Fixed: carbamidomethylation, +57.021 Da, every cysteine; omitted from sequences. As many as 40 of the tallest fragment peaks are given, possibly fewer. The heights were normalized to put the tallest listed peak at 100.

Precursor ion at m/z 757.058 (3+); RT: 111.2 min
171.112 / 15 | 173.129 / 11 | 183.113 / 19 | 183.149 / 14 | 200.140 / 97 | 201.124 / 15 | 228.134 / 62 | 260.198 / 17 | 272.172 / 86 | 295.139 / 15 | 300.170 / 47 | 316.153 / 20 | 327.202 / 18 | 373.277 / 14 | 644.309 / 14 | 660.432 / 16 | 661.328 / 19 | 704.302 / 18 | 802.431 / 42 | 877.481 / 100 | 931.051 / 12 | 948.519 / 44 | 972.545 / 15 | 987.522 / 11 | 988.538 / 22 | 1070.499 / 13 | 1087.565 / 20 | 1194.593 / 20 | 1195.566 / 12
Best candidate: NLVGNYITSLDMAGCSVTLLK, very likely
Elemental formula: C98H165N25O32S2 | Cleavages seen: 9 of 20 | From protein: phosphoenolpyruvate--glycerone phosphotransferase (dhaK, A0AAJ6AQX5) | Protein positions: 288-308 | Precursor neutral mass: 2268.152 Da | Residues whose order the peaks leave open: N1-L2, G4-Y6, I7-L10, D11-M12, G14-C15, S16-T18, L20-K21
Matched peaks:
y2 260.198
y3 373.277
y6 660.432
y8 877.481
y9 948.519
y11 1194.593
b2 228.134
b3 327.202
b6 661.328
b6-NH3 644.309
a2 200.140
internal SL-CO 173.129
internal SL-H2O 183.113
internal SL 201.124
internal SLD 316.153

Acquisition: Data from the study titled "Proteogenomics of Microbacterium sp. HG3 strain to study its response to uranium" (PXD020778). The sample comes from Microbacterium sp. Sample conditions: strain: HG3. The digest was prepared with trypsin. Spectra from Q Exactive HF.